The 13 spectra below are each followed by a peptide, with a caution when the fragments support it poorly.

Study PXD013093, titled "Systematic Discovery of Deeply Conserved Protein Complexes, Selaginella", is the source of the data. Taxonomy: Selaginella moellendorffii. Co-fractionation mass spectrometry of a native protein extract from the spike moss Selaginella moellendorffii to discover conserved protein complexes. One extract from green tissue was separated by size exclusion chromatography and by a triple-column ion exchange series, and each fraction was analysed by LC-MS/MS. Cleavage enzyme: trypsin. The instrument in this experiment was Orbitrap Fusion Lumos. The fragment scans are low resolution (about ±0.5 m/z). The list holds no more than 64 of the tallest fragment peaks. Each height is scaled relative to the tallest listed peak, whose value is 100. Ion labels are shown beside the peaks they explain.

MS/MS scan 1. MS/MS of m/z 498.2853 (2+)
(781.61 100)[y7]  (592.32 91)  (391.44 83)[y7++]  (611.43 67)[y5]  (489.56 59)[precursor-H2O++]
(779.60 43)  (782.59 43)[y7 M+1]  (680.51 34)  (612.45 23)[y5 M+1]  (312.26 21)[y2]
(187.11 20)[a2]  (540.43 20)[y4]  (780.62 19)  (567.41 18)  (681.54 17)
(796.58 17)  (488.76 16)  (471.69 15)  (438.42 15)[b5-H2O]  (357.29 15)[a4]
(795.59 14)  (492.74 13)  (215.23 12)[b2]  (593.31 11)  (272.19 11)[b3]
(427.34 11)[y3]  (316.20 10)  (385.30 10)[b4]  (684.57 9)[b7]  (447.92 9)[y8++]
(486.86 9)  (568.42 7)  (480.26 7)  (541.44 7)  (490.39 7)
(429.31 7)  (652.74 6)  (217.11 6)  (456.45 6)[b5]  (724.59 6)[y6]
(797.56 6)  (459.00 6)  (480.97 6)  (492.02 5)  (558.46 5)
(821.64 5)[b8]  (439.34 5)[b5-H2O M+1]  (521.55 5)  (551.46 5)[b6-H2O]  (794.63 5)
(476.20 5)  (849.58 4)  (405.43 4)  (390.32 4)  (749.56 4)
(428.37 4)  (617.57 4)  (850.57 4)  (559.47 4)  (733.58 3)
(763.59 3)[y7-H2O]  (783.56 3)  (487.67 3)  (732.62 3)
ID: TIGIALDHR
Estimated probability: 99%
Other possibilities: nothing close
Mods: none

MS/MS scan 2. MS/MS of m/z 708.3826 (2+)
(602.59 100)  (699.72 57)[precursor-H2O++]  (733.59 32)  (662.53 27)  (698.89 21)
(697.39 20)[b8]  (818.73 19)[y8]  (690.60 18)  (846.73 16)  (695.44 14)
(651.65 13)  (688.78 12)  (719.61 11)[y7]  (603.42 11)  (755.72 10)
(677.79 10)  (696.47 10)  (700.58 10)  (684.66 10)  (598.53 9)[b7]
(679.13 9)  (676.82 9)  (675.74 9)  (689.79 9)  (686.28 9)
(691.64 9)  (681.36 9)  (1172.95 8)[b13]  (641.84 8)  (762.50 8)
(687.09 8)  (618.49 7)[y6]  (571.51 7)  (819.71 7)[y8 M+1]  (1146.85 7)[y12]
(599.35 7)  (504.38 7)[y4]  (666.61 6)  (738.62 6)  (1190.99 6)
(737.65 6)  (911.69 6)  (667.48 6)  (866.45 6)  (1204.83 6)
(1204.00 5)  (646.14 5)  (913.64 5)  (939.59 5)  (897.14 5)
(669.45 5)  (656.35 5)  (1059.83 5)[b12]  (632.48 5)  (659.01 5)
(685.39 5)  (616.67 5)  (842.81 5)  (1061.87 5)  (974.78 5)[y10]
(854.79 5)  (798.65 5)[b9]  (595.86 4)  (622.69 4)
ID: GLVDGGVVTGGM(+15.99)IPK
Estimated probability: 99%
Other possibilities: nothing close
Mods: oxidation on M12

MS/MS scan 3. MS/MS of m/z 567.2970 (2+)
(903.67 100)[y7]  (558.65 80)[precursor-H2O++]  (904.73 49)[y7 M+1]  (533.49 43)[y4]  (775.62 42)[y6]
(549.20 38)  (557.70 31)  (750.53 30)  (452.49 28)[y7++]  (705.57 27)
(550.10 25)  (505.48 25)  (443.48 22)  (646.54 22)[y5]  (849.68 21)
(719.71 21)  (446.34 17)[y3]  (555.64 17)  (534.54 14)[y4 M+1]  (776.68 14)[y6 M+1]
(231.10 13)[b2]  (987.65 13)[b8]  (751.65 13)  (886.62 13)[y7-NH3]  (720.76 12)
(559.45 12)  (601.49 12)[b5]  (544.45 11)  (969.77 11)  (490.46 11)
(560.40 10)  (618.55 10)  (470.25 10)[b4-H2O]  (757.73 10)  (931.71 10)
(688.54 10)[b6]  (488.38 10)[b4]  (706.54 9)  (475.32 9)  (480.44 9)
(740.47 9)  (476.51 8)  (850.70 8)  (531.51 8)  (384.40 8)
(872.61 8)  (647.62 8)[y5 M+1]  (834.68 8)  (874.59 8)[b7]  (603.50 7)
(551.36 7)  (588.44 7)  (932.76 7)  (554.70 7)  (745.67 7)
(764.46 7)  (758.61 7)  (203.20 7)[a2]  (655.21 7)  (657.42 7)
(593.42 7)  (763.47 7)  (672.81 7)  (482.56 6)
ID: TEQELSWLK
Estimated probability: 99%
Other possibilities: nothing close
Mods: none | Protein: Eukaryotic translation initiation factor 3 subunit L (SELMODRAFT_146079, D8RD49)

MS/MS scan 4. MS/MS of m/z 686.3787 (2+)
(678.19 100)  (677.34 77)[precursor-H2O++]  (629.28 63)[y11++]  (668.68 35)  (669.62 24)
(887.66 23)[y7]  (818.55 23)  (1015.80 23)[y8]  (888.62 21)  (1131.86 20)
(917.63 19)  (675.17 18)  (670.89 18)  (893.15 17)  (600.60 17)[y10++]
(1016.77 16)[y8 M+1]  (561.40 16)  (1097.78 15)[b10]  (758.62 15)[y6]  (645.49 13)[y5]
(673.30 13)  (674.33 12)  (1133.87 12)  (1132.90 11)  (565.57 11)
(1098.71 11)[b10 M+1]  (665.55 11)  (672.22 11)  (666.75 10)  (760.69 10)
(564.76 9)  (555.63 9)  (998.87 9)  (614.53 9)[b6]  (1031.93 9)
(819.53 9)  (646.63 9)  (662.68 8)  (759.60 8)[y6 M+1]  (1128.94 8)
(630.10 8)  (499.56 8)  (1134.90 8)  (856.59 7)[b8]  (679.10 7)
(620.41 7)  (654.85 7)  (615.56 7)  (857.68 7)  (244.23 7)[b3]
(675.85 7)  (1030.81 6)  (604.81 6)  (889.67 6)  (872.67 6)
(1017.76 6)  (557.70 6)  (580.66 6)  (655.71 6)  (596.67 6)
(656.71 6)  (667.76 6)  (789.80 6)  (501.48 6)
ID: DGALQELEQLKK
Estimated probability: 99%
Other possibilities: nothing close
Mods: none | Protein: Cyanobacterial aminoacyl-tRNA synthetase CAAD domain-containing protein (SELMODRAFT_423707, D8SMM1)

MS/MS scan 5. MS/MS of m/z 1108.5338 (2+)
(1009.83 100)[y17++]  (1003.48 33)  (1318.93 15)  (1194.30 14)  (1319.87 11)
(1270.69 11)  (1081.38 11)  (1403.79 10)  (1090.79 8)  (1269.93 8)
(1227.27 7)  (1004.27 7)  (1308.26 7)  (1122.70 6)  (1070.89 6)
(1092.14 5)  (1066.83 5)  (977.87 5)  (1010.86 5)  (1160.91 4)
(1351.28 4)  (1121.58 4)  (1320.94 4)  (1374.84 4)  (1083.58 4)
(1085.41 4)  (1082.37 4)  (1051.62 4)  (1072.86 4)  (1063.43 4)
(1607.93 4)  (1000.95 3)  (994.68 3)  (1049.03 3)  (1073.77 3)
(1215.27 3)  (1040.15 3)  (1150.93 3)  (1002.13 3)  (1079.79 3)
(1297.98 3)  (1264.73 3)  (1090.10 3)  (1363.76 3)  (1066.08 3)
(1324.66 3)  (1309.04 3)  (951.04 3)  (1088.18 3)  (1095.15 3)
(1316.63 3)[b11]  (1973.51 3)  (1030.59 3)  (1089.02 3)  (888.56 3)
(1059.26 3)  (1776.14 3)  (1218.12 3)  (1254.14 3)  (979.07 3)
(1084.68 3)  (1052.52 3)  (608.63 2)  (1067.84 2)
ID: VVPAM(+15.99)M(+15.99)EEFSYTNTLQVPK
Estimated probability: 90%
Other possibilities: nothing close
Mods: oxidation on M5 and oxidation on M6 | Protein: Large ribosomal subunit protein uL5c (SELMODRAFT_6364, D8QYI4)

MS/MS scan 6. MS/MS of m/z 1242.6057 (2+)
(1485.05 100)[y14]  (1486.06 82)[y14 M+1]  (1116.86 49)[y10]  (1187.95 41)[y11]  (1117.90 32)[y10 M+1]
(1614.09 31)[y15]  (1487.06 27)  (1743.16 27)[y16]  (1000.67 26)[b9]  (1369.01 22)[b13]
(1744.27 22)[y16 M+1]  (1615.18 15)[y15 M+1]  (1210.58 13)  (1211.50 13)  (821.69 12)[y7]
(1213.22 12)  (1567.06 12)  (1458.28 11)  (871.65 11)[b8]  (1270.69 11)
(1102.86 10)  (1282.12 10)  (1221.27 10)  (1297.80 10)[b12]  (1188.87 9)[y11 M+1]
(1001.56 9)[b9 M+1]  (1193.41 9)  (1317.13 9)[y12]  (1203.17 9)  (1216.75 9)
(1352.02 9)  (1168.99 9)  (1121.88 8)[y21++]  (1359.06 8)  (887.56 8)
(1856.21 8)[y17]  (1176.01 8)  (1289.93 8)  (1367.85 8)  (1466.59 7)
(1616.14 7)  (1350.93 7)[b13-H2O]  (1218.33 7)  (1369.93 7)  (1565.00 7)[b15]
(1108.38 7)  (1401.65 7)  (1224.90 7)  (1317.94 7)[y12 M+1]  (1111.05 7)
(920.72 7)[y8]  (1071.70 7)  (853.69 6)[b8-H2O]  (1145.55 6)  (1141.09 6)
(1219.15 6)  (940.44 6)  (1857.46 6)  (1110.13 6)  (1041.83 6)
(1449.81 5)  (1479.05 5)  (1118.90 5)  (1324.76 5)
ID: LEEGEALEEPAEAPVVDELTSTR
Estimated probability: 90%
Other possibilities: nothing close
Mods: none | Protein: Uncharacterized protein (SELMODRAFT_443333, D8S0I6)

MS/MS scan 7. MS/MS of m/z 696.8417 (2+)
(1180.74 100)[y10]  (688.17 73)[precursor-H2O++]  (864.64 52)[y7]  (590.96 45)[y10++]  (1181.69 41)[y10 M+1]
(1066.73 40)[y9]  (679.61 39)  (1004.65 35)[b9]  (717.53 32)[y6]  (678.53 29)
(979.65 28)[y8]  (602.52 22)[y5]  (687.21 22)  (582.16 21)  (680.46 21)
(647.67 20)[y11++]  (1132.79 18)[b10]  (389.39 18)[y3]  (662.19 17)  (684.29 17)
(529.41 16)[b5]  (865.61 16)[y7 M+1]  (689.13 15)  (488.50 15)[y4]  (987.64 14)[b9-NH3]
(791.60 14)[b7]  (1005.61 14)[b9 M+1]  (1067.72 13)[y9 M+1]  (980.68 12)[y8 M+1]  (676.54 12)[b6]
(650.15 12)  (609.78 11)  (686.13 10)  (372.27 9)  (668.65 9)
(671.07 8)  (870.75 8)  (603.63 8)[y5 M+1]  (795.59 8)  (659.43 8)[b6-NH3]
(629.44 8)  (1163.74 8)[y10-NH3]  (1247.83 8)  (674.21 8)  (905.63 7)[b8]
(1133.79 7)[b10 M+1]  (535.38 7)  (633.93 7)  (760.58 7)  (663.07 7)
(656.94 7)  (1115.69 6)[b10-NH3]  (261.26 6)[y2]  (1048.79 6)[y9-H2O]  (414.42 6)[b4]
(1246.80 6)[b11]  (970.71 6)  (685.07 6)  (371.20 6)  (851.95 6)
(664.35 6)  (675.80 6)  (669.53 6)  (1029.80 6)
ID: VINSDFDNVQNK
Estimated probability: 99%
Other possibilities: nothing close
Mods: none

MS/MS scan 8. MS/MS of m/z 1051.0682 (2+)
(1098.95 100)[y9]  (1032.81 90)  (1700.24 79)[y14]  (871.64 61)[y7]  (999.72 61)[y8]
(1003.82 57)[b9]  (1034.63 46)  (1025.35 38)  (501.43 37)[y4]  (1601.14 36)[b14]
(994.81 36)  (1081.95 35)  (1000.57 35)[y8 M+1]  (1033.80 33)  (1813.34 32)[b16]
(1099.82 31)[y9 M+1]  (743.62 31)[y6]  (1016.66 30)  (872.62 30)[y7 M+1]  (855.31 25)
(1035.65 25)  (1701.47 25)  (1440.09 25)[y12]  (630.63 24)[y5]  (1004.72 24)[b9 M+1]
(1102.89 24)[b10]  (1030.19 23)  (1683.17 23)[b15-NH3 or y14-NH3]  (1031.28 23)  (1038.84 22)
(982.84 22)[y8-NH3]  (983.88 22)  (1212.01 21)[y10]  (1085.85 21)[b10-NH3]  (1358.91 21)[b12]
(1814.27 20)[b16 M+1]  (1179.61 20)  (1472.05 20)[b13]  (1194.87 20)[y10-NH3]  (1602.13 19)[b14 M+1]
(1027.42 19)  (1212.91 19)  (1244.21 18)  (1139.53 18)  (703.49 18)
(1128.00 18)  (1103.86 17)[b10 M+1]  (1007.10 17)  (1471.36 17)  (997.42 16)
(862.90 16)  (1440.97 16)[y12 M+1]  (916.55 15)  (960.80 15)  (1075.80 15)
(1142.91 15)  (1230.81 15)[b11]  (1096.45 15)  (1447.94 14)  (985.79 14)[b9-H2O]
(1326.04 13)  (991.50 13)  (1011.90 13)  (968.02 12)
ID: DGQTFLDLIVQQLEVLNR
Estimated probability: 99%
Other possibilities: nothing close
Mods: none

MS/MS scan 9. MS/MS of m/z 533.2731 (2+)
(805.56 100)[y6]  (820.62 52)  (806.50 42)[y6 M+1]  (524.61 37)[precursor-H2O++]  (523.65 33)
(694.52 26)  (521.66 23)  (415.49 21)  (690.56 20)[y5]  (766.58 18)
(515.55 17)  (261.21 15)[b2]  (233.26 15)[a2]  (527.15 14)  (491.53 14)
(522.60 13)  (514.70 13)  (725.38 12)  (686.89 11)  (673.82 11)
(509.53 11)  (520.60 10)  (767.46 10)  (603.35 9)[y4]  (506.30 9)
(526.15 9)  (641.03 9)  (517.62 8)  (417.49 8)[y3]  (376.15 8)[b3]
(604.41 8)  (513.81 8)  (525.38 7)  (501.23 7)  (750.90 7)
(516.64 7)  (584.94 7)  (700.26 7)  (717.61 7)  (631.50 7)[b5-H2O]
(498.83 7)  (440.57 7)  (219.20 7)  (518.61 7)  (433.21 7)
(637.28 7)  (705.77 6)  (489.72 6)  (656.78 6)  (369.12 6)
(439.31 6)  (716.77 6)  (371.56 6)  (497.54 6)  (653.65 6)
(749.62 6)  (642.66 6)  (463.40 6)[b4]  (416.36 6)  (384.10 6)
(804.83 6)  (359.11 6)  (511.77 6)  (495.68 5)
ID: FIDSWIER
Estimated probability: 95%
Other possibilities: nothing close
Mods: none | Protein: Glycosyltransferase in CAZY family GT24 (GT24A1, D8T892)

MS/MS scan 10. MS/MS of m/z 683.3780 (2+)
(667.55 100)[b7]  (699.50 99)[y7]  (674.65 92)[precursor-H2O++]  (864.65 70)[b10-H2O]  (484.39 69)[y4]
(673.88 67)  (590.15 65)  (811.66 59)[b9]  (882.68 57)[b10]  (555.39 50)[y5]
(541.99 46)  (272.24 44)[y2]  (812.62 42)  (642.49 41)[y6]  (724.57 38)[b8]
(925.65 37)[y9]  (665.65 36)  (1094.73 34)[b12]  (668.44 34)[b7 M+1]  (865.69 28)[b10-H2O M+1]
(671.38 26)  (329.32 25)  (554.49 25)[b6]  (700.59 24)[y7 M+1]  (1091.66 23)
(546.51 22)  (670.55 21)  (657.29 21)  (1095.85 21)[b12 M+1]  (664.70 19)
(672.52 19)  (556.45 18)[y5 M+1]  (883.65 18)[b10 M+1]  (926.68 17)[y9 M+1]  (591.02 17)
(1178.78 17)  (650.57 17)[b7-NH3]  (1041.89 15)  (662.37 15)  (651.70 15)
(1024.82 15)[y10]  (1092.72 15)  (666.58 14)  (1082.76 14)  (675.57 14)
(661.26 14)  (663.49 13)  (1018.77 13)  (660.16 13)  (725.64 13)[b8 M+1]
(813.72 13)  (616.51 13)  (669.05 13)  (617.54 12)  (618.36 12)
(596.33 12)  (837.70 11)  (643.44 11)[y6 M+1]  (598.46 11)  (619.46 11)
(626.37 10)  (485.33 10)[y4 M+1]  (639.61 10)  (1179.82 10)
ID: GGQVVLLGSAPDPR
Estimated probability: 99%
Other possibilities: nothing close
Mods: none | Protein: starch synthase (SS3, D8SEU0)

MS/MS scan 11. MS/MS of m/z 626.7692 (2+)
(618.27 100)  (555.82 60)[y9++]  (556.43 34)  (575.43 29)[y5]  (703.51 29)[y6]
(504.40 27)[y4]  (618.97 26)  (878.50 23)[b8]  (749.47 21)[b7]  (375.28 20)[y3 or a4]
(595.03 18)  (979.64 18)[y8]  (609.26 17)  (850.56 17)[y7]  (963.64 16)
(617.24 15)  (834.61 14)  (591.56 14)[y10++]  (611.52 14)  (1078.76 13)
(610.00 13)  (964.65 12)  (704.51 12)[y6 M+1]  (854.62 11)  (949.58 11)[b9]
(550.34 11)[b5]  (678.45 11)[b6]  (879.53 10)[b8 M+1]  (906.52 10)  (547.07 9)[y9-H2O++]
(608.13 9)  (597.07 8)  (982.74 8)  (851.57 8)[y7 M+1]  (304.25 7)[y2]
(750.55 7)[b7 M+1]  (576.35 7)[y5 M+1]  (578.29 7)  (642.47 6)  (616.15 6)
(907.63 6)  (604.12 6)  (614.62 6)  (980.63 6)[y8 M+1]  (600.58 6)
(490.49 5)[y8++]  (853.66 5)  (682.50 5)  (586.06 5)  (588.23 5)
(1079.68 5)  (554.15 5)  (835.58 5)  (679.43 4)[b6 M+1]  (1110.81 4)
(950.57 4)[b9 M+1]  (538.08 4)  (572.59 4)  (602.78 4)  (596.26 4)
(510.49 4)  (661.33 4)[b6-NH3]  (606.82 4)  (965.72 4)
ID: AAMEM(+15.99)QAEAER
Estimated probability: 60%
Other possibilities: AAM(+15.99)EMQAEAER, 40%
Positional isomers that this scan does not fully resolve.

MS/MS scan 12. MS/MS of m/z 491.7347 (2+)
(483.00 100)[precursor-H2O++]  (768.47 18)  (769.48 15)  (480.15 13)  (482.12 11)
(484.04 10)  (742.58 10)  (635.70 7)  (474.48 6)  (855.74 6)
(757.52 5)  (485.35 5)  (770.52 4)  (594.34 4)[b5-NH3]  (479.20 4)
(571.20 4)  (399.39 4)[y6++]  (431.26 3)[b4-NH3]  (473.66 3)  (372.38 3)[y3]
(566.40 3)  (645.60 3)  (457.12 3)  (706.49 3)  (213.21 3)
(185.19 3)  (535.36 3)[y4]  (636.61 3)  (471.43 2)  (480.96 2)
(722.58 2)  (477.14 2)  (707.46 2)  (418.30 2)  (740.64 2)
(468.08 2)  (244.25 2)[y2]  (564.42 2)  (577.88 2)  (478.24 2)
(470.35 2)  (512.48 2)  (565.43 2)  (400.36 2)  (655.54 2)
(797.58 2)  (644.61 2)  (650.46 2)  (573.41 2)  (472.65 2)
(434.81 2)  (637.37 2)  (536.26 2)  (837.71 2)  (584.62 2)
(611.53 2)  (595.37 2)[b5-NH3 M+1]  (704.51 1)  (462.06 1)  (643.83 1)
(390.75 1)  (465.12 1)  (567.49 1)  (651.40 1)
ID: QGFDYQPK
Estimated probability: 98%
Other possibilities: nothing close
Mods: none

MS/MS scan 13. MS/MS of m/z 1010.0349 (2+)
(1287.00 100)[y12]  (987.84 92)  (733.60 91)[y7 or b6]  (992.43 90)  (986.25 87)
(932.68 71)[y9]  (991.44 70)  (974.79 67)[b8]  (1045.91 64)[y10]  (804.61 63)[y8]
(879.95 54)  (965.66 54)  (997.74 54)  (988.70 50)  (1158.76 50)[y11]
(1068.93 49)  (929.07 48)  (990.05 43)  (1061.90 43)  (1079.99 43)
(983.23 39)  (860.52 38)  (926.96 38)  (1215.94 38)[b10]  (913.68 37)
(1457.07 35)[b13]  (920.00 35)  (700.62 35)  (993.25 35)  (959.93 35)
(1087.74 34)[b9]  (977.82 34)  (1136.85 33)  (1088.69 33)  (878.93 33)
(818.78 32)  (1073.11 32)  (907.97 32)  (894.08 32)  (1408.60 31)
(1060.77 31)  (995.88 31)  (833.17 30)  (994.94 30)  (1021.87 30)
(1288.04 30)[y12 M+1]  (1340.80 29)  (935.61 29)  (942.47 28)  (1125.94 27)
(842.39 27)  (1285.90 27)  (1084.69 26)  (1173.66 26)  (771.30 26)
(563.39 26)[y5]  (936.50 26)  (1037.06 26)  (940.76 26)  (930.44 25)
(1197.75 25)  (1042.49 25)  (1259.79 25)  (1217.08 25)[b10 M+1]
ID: YDVLLEQLLQAGIDTAEK
Estimated probability: 90%
Other possibilities: nothing close
Mods: none